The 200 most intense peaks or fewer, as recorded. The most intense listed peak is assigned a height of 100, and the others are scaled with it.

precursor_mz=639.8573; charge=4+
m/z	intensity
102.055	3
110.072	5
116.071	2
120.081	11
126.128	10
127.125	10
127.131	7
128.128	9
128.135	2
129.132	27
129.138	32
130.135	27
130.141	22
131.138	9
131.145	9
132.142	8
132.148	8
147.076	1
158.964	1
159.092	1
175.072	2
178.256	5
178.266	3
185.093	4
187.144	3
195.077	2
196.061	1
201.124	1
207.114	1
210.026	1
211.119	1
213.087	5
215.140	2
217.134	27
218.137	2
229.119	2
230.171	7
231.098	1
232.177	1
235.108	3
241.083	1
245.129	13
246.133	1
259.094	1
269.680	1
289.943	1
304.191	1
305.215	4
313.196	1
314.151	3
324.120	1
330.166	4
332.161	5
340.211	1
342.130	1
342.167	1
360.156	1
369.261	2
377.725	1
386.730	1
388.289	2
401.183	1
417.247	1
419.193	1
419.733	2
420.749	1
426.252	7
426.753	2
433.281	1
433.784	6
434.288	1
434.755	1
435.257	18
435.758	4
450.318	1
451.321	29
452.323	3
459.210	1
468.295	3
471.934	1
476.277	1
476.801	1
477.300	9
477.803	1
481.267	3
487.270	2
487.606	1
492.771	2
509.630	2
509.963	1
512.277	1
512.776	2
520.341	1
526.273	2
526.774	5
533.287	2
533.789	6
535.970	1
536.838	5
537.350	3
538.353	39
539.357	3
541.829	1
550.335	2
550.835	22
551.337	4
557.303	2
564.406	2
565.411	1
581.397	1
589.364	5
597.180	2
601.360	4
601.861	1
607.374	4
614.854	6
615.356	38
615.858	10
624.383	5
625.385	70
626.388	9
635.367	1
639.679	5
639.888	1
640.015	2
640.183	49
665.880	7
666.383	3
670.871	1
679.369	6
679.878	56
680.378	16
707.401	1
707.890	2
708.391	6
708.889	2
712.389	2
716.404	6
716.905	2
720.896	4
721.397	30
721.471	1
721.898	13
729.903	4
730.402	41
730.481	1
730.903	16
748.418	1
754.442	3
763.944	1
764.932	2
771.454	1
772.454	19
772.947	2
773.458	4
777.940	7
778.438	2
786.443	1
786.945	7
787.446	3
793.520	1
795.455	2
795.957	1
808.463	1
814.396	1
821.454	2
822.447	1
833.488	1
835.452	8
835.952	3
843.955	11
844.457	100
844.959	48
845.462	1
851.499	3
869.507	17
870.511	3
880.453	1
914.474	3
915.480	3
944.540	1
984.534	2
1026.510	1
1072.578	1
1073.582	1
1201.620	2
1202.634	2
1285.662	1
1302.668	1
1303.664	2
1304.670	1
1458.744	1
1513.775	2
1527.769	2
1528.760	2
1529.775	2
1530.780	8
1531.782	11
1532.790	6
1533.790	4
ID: [TMTpro]-K[TMTpro]ESFEETLDPFSSK[TMTpro] (confidence 99%)
Mods: a TMTpro tag on the N-terminus, a TMTpro tag on K1 and a TMTpro tag on K14; Chemical formula: C97[13C]21H185N19[15N]6O36; Theoretical neutral mass: 2555.3941 Da; Precursor error: +2.4 ppm; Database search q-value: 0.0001; Protein match: Coagulation factor XIII A chain (F13a1, Q8BH61); Measured neutral mass: 2555.400 Da; Order taken from the database: none
Peak identities: immonium E at 102.055, immonium F at 120.081, reporter ion at 126.128, reporter ion at 127.125, reporter ion at 127.131, reporter ion at 128.128, reporter ion at 128.135, reporter ion at 129.132, reporter ion at 129.138, reporter ion at 130.135, reporter ion at 130.141, reporter ion at 131.138, reporter ion at 131.145, reporter ion at 132.142, reporter ion at 132.148, int(SS-CO) at 147.076, int(SS) at 175.072, int(DP-CO) at 185.093, int(TL-CO) at 187.144, int(LD-CO) at 201.124, int(SF-CO) at 207.114, int(DP) at 213.087, int(TL) at 215.140, int(PF-CO) at 217.134, int(PF-CO) iso1 at 218.137, int(LD) at 229.119, int(ET) at 231.098, int(SF) at 235.108, int(EE-H2O) at 241.083, int(PF) at 245.129, int(PF) iso1 at 246.133, int(EE) at 259.094, y2²⁺ at 269.680, y3-H2O²⁺ at 304.191, whole tag at 305.215, y3²⁺ at 313.196, int(PFS-H2O) at 314.151, int(TLD) at 330.166, int(PFS) at 332.161, int(DPF) at 360.156, b1²⁺ at 369.261, y4-H2O²⁺ at 377.725, y4²⁺ at 386.730, int(PFSS) at 419.193, y5-H2O²⁺ at 426.252, y5-H2O²⁺ iso1 at 426.753, b2²⁺ at 433.784, b2²⁺ iso1 at 434.288, y5²⁺ at 435.257, y5²⁺ iso1 at 435.758, y1 at 451.321, y1 iso1 at 452.323, int(ETLD) at 459.210, b3-H2O²⁺ at 468.295, b3²⁺ at 477.300, b3²⁺ iso1 at 477.803, y6²⁺ at 492.771, y2-H2O at 520.341, y2 at 538.353, y2 iso1 at 539.357, b4-H2O²⁺ at 541.829, b4²⁺ at 550.835, b4²⁺ iso1 at 551.337, y3-H2O at 607.374, b5²⁺ at 615.356, b5²⁺ iso1 at 615.858, y3 at 625.385, y3 iso1 at 626.388, b6-H2O²⁺ at 670.871, b6²⁺ at 679.878, b6²⁺ iso1 at 680.378, b7-H2O²⁺ at 721.397, b7-H2O²⁺ iso1 at 721.898, b7²⁺ at 730.402, b7²⁺ iso1 at 730.903, y4-H2O at 754.442, y4 at 772.454, y4 iso1 at 773.458, b8-H2O²⁺ at 777.940, b8-H2O²⁺ iso1 at 778.438, b8²⁺ at 786.945, b8²⁺ iso1 at 787.446, b9-H2O²⁺ at 835.452, b9-H2O²⁺ iso1 at 835.952, b9²⁺ at 844.457, b9²⁺ iso1 at 844.959, b9²⁺ iso2 at 845.462, y5-H2O at 851.499, y5 at 869.507, y5 iso1 at 870.511, y6 at 984.534

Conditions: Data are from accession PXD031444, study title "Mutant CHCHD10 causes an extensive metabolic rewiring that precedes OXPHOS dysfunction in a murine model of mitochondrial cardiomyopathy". The sample was sourced from Mus musculus. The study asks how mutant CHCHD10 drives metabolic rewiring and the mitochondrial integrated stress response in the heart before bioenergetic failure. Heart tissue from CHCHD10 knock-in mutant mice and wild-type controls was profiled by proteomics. Digestion of the proteins employed trypsin. Acquisition details: instrument Orbitrap Fusion Lumos, fragmentation HCD.